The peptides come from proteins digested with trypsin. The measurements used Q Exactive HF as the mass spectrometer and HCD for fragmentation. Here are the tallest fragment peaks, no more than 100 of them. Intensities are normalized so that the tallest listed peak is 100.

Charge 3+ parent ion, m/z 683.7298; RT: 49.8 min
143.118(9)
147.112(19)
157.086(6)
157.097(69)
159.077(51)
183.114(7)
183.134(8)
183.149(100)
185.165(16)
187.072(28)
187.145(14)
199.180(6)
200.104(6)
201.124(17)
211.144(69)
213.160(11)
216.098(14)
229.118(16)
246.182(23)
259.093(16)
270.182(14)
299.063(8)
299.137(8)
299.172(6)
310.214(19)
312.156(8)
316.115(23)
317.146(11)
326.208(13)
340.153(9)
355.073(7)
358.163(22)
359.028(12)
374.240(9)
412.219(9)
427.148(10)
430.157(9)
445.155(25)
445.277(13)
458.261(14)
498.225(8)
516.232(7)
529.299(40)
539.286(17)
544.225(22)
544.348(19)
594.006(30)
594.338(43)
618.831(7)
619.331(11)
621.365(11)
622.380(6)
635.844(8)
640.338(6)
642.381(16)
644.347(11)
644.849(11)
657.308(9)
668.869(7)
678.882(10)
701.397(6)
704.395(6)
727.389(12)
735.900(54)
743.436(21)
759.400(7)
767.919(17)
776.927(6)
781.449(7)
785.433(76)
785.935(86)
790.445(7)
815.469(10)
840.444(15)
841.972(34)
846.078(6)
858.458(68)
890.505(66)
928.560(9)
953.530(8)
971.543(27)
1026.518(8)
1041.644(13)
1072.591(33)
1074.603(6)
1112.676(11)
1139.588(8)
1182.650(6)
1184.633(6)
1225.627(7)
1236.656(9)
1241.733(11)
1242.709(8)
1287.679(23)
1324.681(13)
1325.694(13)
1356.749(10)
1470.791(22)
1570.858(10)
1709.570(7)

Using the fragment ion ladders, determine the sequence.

The 3+ precursor ion, m/z 683.7298, has neutral mass 2048.168 Da.

Reading the y ions from the C-terminus, with water plus a proton (19.018) as the start:
y1 147.112: +128.094 = K
y2 246.182: +99.070 = V
y3 374.240: +128.058 = Q
y4 445.277: +71.037 = A
y5 544.348: +99.071 = V
y7 815.469: +271.121 = a mass that would fit D + R
y8 928.560: +113.091 = L/I
y9 1041.644: +113.084 = L/I
y10 1112.676: +71.032 = A
y11 1241.733: +129.057 = E
y12 1356.749: +115.016 = D
y13 1470.791: +114.042 = N
Last y ion to MH+: 578.38 = unidentified residues

The b ions, taken from the N-terminus, build up from a proton (1.007):
b? 157.097: +156.090 = a mass that would fit R, or G + V
b? 270.182: +113.085 = L/I

Given the precursor mass, the b ion at 270.182 and the y ion at 1470.791 break bonds that are 309.21 apart: unidentified residues

These steps get as far as {156.090}L{309.21}NDEALL{271.121}VAQVK, leaving the gaps open. I and L are not distinguished.

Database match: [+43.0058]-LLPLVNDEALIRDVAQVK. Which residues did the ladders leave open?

[+43.0058]-L weighs 156.090, for the gap of 156.090.
PLV weighs 309.205, for the gap of 309.21.
RD weighs 271.128, for the gap of 271.121.
The peptide's calculated mass is 2048.163 Da.

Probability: 85%
Ion assignments: 147.11 = y1; 246.18 = y2; 374.24 = y3; 445.28 = y4; 544.35 = y5; 815.47 = y7; 928.56 = y8; 1041.64 = y9; 1112.68 = y10; 1241.73 = y11; 621.37 = y11++; 1356.75 = y12; 678.88 = y12++; 1470.79 = y13; 735.90 = y13++; 785.43 = y14++; 841.97 = y15++; 890.51 = y16++; 594.01 = y16+++; 157.10 = b1; 270.18 = b2; 727.39 = y13-NH3++; 776.93 = y14-NH3++; 790.45 = b7-H2O; 299.17 = int. VAQ; 310.21 = int. PLV; 316.12 = int. DEA; 430.16 = int. NDEA; 539.29 = int. PLVND; 594.34 = y16+++ isotope; 785.94 = y14++ isotope